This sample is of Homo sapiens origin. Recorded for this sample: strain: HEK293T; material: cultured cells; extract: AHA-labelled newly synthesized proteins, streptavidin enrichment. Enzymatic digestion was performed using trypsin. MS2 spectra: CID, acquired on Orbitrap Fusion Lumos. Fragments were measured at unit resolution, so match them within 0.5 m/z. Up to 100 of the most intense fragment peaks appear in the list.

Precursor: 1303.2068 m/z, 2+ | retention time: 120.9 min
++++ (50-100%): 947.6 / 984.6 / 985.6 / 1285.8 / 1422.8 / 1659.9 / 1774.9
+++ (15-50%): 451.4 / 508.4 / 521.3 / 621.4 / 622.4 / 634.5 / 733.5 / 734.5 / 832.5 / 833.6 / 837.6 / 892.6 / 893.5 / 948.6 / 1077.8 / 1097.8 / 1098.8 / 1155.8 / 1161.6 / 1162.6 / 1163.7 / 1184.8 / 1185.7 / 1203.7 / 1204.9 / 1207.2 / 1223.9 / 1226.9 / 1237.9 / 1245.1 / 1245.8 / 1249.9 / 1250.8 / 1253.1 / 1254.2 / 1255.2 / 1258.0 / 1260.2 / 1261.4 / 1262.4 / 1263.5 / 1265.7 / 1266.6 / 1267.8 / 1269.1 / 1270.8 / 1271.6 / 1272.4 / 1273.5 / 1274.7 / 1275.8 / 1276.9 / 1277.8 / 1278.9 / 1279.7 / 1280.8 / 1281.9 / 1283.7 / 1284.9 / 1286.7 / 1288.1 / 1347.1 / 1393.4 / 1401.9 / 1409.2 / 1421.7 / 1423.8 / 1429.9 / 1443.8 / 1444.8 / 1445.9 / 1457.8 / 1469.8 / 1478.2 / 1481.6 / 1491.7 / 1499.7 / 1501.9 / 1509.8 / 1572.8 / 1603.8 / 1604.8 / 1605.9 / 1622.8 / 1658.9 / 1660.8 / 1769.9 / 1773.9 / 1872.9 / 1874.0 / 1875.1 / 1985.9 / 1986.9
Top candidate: (tmtpro)-SELVVDSQMQSIFTDIGK(tmtpro)
Est. probability: 0.99
Chemical formula: C102[13C]14H191N23[15N]4O37S; Precursor mass error: +0.9 ppm; Backbone bonds with an ion: 13 of 17; Source protein: Nuclear pore complex protein Nup160 (NUP160, Q12769); Precursor neutral mass: 2604.399 Da; Residues whose order the peaks leave open: S1-E2, S7-Q8, M9-Q10, T14-D15
Marked peaks: y1 (451.4), y2 (508.4), b2 (521.3), y3 (621.4), y3 isotope (622.4), b3 (634.5), b4 (733.5), b4 isotope (734.5), b5 (832.5), y5 (837.6), b6 (947.6), b6 isotope (948.6), y6 (984.6), y7 (1097.8), b8 (1162.6), y8 (1184.8), b10 (1421.7), y10 (1443.8), y10 isotope (1444.8), b11-NH3 (1491.7), y12 (1658.9), y13 (1773.9), y14 (1872.9)